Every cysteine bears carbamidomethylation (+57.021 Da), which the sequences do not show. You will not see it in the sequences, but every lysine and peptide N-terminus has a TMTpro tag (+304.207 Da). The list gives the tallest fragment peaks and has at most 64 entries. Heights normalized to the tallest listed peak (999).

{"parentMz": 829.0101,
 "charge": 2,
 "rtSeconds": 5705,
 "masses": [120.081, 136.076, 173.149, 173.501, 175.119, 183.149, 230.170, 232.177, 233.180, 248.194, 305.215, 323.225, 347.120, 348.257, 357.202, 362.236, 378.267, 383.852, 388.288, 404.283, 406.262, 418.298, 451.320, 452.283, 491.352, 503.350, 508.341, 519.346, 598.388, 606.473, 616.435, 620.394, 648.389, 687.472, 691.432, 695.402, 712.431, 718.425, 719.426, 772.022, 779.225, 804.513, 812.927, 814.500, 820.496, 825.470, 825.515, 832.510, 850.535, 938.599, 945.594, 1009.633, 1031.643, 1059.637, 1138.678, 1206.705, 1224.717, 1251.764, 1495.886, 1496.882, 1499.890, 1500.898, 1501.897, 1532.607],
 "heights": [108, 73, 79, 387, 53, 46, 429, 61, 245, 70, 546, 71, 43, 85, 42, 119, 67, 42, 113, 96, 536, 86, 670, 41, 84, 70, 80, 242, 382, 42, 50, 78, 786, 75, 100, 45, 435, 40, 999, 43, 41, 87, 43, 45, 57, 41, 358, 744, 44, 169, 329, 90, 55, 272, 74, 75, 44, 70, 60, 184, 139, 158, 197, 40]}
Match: TLEAILNFK 0.99
Modified residues: only the fixed ones
Chemical formula: C65[13C]14H131N13[15N]4O20
Theoretical neutral mass: 1656.0107 Da
Precursor error: -3.1 ppm
Matched intensity: 68%
Stretches of unproven order: none
Explained peaks: 120.081 -> Imm-F | 305.215 -> tag ion | 378.267 -> a1 | 406.262 -> b1 | 451.320 -> y1 | 491.352 -> a2 | 519.346 -> b2 | 598.388 -> y2 | 620.394 -> a3 | 648.389 -> b3 | 691.432 -> a4 | 695.402 -> y3-NH3 | 712.431 -> y3 | 719.426 -> b4 | 804.513 -> a5 | 814.500 -> b5-H2O | 820.496 -> p-NH3 2+ | 825.515 -> y4 | 832.510 -> b5 | 938.599 -> y5 | 945.594 -> b6 | 1009.633 -> y6 | 1031.643 -> a7 | 1059.637 -> b7 | 1138.678 -> y7 | 1206.705 -> b8 | 1251.764 -> y8

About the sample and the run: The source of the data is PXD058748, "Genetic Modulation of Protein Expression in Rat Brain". The sample was taken from Rattus norvegicus. Sample conditions: material: whole brain. Protein digestion was performed with trypsin. The mass spectrometer used was Orbitrap Fusion, with HCD as the fragmentation method.